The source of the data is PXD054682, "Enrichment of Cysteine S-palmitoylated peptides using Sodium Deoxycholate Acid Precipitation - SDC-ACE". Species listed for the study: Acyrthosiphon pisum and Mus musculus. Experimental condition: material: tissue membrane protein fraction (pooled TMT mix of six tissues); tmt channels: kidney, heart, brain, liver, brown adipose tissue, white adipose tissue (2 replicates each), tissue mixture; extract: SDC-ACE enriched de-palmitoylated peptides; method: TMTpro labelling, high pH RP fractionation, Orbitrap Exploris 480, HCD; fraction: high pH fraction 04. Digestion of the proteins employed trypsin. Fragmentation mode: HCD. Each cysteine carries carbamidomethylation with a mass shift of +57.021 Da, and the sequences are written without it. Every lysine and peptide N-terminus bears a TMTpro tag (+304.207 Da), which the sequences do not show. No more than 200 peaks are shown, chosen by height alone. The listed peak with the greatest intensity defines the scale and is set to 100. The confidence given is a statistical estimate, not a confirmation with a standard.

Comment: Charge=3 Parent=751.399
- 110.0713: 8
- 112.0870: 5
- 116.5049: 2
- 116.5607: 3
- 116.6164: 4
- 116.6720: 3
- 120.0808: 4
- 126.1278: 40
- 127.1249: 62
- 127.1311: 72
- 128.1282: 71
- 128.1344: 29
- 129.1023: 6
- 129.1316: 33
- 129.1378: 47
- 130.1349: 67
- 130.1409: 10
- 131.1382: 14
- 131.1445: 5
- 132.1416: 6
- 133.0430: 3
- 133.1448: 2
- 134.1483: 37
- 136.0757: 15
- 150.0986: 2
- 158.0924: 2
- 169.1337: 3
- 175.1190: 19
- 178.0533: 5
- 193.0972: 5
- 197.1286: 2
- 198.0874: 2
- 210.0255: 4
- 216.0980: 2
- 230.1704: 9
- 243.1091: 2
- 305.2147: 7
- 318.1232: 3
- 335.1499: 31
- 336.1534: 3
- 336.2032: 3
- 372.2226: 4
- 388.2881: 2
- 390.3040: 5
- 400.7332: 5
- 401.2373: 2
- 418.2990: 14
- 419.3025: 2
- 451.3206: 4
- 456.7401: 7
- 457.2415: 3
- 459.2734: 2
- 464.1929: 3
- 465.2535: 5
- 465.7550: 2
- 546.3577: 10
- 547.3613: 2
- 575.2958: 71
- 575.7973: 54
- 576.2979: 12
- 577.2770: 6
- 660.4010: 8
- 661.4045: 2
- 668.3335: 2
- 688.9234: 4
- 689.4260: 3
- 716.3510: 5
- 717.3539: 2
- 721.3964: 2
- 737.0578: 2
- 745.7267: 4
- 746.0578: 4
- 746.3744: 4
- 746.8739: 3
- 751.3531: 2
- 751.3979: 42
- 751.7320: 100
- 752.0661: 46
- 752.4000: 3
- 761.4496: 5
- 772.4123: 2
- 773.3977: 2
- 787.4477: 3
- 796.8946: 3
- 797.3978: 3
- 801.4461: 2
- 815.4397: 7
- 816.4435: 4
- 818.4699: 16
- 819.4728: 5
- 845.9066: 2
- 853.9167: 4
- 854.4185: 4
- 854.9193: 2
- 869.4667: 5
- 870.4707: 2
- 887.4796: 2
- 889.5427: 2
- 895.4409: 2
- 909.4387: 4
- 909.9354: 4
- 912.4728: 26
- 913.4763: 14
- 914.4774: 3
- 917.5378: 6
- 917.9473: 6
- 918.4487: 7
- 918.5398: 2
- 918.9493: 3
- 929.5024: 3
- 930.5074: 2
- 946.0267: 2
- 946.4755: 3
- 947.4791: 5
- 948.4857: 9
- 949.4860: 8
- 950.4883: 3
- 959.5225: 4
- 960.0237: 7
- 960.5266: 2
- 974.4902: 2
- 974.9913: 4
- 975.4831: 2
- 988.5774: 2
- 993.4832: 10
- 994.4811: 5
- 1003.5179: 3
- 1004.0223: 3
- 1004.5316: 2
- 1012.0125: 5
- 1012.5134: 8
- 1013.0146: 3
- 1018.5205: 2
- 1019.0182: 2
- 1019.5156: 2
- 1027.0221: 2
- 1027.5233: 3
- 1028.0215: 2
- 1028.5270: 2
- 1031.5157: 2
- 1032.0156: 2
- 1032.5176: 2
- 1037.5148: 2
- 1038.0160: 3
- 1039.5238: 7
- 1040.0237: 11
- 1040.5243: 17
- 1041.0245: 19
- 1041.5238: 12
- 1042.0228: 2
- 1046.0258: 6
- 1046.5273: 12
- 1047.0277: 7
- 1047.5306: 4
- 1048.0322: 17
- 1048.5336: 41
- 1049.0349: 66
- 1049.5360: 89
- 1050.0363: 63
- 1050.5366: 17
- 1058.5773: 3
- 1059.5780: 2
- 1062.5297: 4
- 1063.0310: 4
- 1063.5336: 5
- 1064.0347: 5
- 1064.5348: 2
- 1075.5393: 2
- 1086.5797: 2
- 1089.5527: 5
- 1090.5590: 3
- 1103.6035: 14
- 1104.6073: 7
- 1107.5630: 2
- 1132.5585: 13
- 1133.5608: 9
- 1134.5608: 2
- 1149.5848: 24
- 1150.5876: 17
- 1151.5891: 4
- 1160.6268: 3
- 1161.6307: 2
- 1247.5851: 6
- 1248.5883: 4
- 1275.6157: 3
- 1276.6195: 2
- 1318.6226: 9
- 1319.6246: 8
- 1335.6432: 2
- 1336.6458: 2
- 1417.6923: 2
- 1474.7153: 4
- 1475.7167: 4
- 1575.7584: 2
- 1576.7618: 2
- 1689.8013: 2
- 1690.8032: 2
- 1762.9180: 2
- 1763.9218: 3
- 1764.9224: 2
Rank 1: LQNTGVADGYPVRLECR (confident, 99%)
PTMs: only the fixed ones
Formula: C90[13C]7H159N27[15N]2O30S
Monoisotopic mass: 2251.1704 Da
Share of listed intensity explained: 67%
Bonds covered: 14 of 16
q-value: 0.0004
Precursor neutral mass: 2251.175 Da
Stretches of unproven order: P11-R13
Matched peaks:
  175.1190 y1
  335.1499 y2
  464.1929 y3
  577.2770 y4
  929.5024 y7
  465.2535 y7++
  1149.5848 y9
  575.2958 y9++
  1335.6432 y11
  668.3335 y11++
  746.3744 y13++
  796.8946 y14++
  853.9167 y15++
  917.9473 y16++
  418.2990 b1
  546.3577 b2
  660.4010 b3
  761.4496 b4
  818.4699 b5
  917.5378 b6
  988.5774 b7
  1103.6035 b8
  1160.6268 b9
  959.5225 b15++
  158.0924 y1-NH3
  318.1232 y2-NH3
  716.3510 y5-NH3
  912.4728 y7-NH3
  456.7401 y7-NH3++
  1075.5393 y8-NH3
  1132.5585 y9-NH3
  1247.5851 y10-NH3
  1318.6226 y11-NH3
  1417.6923 y12-NH3
  1474.7153 y13-NH3
  1575.7584 y14-NH3
  1689.8013 y15-NH3
  909.4387 y16-NH3++
  801.4461 b5-NH3
  1086.5797 b8-NH3
  390.3040 a1
  889.5427 a6
  745.7267 prec-NH3+++
  751.3979 prec+++
  169.1337 internal-PV-CO
  197.1286 internal-PV
  198.0874 internal-NT-H2O
  216.0980 internal-NT
  243.1091 internal-QN
  112.0870 imm(R-NH3)
  133.0430 imm(C(cam))
  136.0757 imm(Y)
  305.2147 tag ion
  126.1278 reporter ion
  127.1249 reporter ion
  127.1311 reporter ion
  128.1282 reporter ion
  128.1344 reporter ion
  129.1316 reporter ion
  129.1378 reporter ion
  130.1349 reporter ion
  130.1409 reporter ion
  131.1382 reporter ion
  131.1445 reporter ion
  132.1416 reporter ion
  133.1448 reporter ion
  134.1483 reporter ion
  336.1534 y2 13C
  419.3025 b1 13C
  457.2415 y7-NH3++ 13C
  465.7550 y7++ 13C
  547.3613 b2 13C
  575.7973 y9++ 13C
  576.2979 y9++ 13C2
  661.4045 b3 13C
  717.3539 y5-NH3 13C
  746.0578 prec-NH3+++ 13C
  746.8739 y13++ 13C
  751.7320 prec+++ 13C
  752.0661 prec+++ 13C2
  752.4000 prec+++ 13C3
  797.3978 y14++ 13C
  819.4728 b5 13C
  854.4185 y15++ 13C
  854.9193 y15++ 13C2
  909.9354 y16-NH3++ 13C
  913.4763 y7-NH3 13C
  914.4774 y7-NH3 13C2
  918.4487 y16++ 13C
  918.5398 b6 13C
  918.9493 y16++ 13C2
  930.5074 y7 13C
  960.0237 b15++ 13C
  960.5266 b15++ 13C2
  1104.6073 b8 13C
  1133.5608 y9-NH3 13C
  1134.5608 y9-NH3 13C2
  1150.5876 y9 13C
  1151.5891 y9 13C2
  1161.6307 b9 13C
  1248.5883 y10-NH3 13C
  1319.6246 y11-NH3 13C
  1336.6458 y11 13C
  1475.7167 y13-NH3 13C
  1576.7618 y14-NH3 13C
  1690.8032 y15-NH3 13C